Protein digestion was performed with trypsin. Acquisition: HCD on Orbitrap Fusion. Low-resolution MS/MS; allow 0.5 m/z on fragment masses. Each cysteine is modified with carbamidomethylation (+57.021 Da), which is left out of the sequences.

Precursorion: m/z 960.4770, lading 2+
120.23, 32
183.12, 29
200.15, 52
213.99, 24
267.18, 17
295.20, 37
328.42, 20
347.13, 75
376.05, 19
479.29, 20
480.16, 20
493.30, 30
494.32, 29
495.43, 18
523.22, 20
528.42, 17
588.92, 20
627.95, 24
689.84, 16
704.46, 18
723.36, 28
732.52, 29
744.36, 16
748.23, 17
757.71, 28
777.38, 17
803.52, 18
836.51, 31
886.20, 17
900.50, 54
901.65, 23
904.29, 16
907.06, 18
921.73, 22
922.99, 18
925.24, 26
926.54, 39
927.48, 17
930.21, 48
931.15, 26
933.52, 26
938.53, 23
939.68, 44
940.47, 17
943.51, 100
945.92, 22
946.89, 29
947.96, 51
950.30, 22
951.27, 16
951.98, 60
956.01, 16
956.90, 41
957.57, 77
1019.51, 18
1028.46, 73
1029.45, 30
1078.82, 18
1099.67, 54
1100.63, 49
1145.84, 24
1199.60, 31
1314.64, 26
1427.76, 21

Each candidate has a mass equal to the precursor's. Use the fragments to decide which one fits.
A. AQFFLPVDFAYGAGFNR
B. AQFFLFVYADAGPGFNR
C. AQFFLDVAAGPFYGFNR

C fits best. The b and y ion matches total 8 for A, 7 for B and 12 for C.

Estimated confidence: 99%
What each peak is:
m/z 957.57: y8
m/z 347.13: b3
m/z 1028.46: y9
m/z 1099.67: y10
m/z 900.50: y7
m/z 200.15: b2
m/z 120.23: immonium F
m/z 1029.45: y9 13C
m/z 493.30: y4
m/z 183.12: b2-17
m/z 494.32: b4
m/z 925.24: y16^2
m/z 901.65: y7 13C
m/z 1427.76: b13
m/z 479.29: y8^2
m/z 704.46: b6-18
m/z 803.52: y6 or b7-18